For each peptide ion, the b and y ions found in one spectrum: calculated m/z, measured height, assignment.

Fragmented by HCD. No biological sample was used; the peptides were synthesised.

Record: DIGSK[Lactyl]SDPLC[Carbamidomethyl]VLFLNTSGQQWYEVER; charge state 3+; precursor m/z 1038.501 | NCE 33
175.12[100] = y1
1194.55[98] = y9
1281.59[94] = y10
1496.68[66] = y12
695.34[63] = y5
881.42[60] = y6
532.27[56] = y4
304.16[53] = y2
403.23[49] = y3
1382.63[49] = y11
1009.47[46] = y7
775.35[39] = b7
229.12[39] = b2
985.48[34] = b9
286.14[25] = b3
1609.76[19] = y13
660.32[15] = b6
373.17[13] = b4

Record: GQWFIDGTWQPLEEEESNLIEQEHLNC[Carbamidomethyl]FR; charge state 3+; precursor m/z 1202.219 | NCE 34
372.17[100] = b3
1232.55[93] = y9
186.09[90] = b2
846.40[79] = y6
596.26[68] = y4
1345.63[64] = y10
175.12[63] = y1
1103.51[56] = y8
1193.55[56] = y19(2+)
709.35[39] = y5
975.45[28] = y7
519.24[27] = b4
1659.79[24] = y13
482.22[22] = y3
1572.76[18] = y12
632.32[17] = b5

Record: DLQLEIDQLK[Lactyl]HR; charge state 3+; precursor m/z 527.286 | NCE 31
175.12[100] = y1
229.12[74] = b2
612.34[61] = y9(2+)
312.18[56] = y2
868.46[41] = y6
357.18[39] = b3
555.80[39] = y8(2+)
981.55[29] = y7
1110.59[28] = y8
434.74[28] = y6(2+)
491.28[27] = y7(2+)
512.29[27] = y3
676.37[24] = y10(2+)
313.19[20] = y4(2+)
753.44[17] = y5
625.38[15] = y4
599.30[9] = b5
377.22[6] = y5(2+)
712.39[3] = b6
634.84[2] = b10(2+)
156.59[1] = y2(2+)
703.37[1] = b11(2+)
955.47[1] = b8
256.65[1] = y3(2+)

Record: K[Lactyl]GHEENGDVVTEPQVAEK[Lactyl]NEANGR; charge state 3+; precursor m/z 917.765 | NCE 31
1367.61[100] = b12
175.12[61] = y1
1384.68[59] = y12
524.25[52] = b4
470.19[52] = b8(2+)
692.84[43] = y12(2+)
939.38[37] = b8
989.46[32] = y8
1614.77[31] = y14
1060.50[28] = y9
857.42[27] = y15(2+)
653.29[27] = b5
964.47[22] = y17(2+)
1287.63[22] = y11
619.79[17] = b11(2+)
660.31[16] = y6
1159.57[16] = y10
258.14[15] = b2
580.29[11] = y10(2+)
860.42[9] = y7
732.83[8] = b13(2+)
684.31[8] = b12(2+)
519.73[8] = b9(2+)
232.14[8] = y2
1038.45[7] = b9
1137.52[6] = b10
546.26[5] = y5
767.33[4] = b6

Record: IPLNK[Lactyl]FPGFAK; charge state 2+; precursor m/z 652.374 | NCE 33
519.29[100] = y5
147.11[79] = y1
595.83[70] = y10(2+)
211.14[59] = b2
980.52[48] = y8
1093.60[46] = y9
666.36[42] = y6
218.15[25] = y2
1190.66[16] = y10
866.48[12] = y7

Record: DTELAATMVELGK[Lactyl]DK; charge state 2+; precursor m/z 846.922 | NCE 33
346.12[100] = b3
1163.60[93] = y10
1092.56[89] = y9
1234.63[80] = y11
519.28[79] = y4
632.36[69] = y5
860.47[67] = y7
991.51[60] = y8
459.21[52] = b4
761.40[51] = y6
217.08[44] = b2
462.26[39] = y3
530.25[27] = b5
262.14[22] = y2
147.11[20] = y1
1347.72[15] = y12
601.28[10] = b6
702.33[8] = b7